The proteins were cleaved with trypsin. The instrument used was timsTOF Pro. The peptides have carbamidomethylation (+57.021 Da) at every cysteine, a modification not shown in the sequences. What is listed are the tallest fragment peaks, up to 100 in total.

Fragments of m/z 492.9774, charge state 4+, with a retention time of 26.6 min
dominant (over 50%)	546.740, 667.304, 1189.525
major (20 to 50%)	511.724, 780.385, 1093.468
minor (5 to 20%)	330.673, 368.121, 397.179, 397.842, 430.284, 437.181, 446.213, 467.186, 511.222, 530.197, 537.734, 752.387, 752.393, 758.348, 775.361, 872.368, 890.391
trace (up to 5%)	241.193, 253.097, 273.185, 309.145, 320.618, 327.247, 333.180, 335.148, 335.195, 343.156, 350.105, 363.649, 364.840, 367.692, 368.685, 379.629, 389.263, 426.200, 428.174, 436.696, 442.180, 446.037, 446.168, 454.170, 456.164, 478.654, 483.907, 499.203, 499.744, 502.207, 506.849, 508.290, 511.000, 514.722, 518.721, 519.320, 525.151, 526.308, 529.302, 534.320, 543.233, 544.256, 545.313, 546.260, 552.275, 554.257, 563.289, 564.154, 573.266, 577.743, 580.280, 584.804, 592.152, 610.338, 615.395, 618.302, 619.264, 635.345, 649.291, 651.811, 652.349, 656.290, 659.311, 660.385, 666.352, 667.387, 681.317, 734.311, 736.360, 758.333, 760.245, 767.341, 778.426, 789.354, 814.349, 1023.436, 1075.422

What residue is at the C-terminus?
Arginine, R.

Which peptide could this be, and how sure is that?
SLVHDDLPAMDDDDVRR (99%)

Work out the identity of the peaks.
m/z 1189.53: y10+
m/z 546.74: y9++
m/z 667.30: b6+
m/z 780.39: b7+
m/z 511.72: y8++ isotope
m/z 890.39: y7+
m/z 511.22: y8++
m/z 368.12: internal-HDD
m/z 752.39: a7+
m/z 467.19: internal-VHDD
m/z 430.28: y3+
m/z 397.18: y10+++
m/z 775.36: y6+
m/z 537.73: y9-H2O++
m/z 330.67: y5++
m/z 437.18: y7-NH3++
m/z 758.35: y6-NH3+
m/z 649.29: b6-H2O+
m/z 552.28: b5+
m/z 436.70: y7-H2O++
m/z 651.81: y11++
m/z 502.21: y8-H2O++
m/z 545.31: y4+

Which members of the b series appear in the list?
b5, b6 and b7.